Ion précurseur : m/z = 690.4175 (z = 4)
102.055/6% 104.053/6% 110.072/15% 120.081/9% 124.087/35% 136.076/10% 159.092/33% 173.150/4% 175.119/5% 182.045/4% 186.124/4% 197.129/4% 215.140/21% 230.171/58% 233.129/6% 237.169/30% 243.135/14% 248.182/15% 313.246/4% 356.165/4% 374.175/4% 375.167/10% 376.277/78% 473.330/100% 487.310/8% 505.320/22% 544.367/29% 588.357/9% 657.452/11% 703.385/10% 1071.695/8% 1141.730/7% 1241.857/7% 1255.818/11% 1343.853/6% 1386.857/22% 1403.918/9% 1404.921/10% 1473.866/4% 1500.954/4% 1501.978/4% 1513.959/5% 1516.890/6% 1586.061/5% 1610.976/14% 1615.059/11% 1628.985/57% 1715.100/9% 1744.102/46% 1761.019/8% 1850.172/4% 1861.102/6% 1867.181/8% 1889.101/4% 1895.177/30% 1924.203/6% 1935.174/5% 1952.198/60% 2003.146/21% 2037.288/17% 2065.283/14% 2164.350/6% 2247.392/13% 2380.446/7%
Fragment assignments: y1 376.277, y2 473.330, y2²⁺ 237.169, y3 544.367, y4 657.452, b2 243.135, b3 374.175, b8 1343.853, b10 1513.959, b10³⁺ 505.320, b11 1628.985, b13 1889.101, b14 2003.146, b3-H2O 356.165, b11-H2O 1610.976, a1 102.055, a2 215.140, a13 1861.102, internal PYN 375.167, imm. M 104.053, imm. Y 136.076, tag ion 230.171
Top candidate: EIMLAAK[TMT6plex]K[TMT6plex]GLDPYNVLAPK[TMT6plex] (firm)
Elemental formula: C119[13C]12H219N26[15N]3O32S; Calculated mass: 2757.6435 Da; Share of listed intensity explained: 50%; Backbone bonds with an ion: 11 of 18; Protein match: Cytochrome c oxidase subunit 5B, mitochondrial (COX5B, P10606); Protein positions: 50-68; Order not fixed by the main ion series: E1-I2, L4-K8, G9-L10, P12-Y13

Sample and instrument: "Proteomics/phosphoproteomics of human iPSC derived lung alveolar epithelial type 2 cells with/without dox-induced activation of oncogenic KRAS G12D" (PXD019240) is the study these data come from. The specimen is from Homo sapiens. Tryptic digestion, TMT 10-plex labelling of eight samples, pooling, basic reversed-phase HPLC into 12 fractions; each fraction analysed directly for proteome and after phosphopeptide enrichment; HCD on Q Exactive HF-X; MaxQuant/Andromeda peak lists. Sample details: strain: iPSC line with NKX2-1 GFP and SFTPC tdTomato reporters; material: iPSC-derived alveolar epithelial type 2 cells; genotype: doxycycline-inducible KRAS G12D in AAVS1; extract: whole proteome; tmt mix: doxycycline vs vehicle. Enzyme used for proteolysis: trypsin. The instrument used was Q Exactive HF-X. Peaks come from MaxQuant's processed lists, in which most multiply charged fragments are given as 1+.